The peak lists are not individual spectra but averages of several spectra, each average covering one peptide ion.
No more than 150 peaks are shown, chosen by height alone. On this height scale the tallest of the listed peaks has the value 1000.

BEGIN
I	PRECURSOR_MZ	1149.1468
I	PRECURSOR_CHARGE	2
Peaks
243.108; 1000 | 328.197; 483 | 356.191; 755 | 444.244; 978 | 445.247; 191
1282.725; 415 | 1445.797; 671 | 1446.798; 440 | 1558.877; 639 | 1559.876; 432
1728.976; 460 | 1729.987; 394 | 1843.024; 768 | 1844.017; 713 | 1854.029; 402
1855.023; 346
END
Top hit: GANLVNGLLYIDLERVIPEAK (0.90)
Elemental formula: C104H173N27O31
Calculated monoisotopic mass: 2296.2791 Da
Share of listed intensity explained: 100%
Fragment matches: b(3) 243.108, y(4) 444.244, y(16) 1843.024, b(4) 356.191, y(16) M+1 1844.017, y(12) 1445.797, y(13) 1558.877, a(4) 328.197, y(15) 1728.976, y(12) M+1 1446.798, y(13) M+1 1559.876, y(11) 1282.725, b(17) 1854.029, y(15) M+1 1729.987, b(17) M+1 1855.023, y(4) M+1 445.247

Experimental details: Sample species: Escherichia coli. The data were collected using HCD fragmentation.